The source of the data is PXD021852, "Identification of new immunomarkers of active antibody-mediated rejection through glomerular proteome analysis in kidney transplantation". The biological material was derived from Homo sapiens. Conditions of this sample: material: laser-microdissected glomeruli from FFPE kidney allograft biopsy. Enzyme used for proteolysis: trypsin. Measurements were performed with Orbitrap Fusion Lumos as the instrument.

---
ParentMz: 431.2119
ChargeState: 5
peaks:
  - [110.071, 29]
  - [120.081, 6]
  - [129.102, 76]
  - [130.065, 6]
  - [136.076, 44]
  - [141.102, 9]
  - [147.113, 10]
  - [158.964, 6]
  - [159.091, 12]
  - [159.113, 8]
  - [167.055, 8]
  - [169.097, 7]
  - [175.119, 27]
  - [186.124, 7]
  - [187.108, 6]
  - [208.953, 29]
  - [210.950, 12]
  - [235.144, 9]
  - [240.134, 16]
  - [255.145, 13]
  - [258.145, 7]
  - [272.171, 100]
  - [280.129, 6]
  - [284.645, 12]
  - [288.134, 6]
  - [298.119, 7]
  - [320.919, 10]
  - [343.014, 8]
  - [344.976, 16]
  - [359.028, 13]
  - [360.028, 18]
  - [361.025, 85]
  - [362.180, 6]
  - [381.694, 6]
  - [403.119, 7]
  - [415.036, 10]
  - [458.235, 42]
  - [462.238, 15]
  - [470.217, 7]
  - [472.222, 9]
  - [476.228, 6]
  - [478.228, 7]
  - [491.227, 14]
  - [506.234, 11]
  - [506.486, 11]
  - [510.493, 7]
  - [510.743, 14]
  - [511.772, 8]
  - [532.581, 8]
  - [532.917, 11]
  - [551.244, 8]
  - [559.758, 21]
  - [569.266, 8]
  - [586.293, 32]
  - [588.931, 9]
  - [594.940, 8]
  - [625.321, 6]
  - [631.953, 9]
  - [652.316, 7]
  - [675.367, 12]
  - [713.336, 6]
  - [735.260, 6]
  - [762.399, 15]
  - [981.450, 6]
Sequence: IKEWYEK[+57.0215]HGNSHQGEPR 70% or IK[+57.0215]EWYEKHGNSHQGEPR 10% or [+57.0215]-IKEWYEKHGNSHQGEPR 5% or none of these 15%
Precursor neutral mass: 2151.023 Da
Fragment assignments, assuming the first: {"175.119": "y1", "272.171": "y2", "458.235": "y4", "586.293": "y5", "362.180": "y6²⁺", "981.450": "y9", "491.227": "y9²⁺", "559.758": "y10²⁺", "652.316": "y11²⁺", "478.228": "y12³⁺", "532.581": "y13³⁺", "255.145": "y2-NH3", "569.266": "y5-NH3", "284.645": "y5-H2O²⁺", "551.244": "y10-NH3²⁺", "240.134": "KE-H2O internal", "258.145": "KE internal", "110.071": "immonium H", "136.076": "immonium Y", "159.091": "immonium W", "532.917": "y13³⁺ M+1"}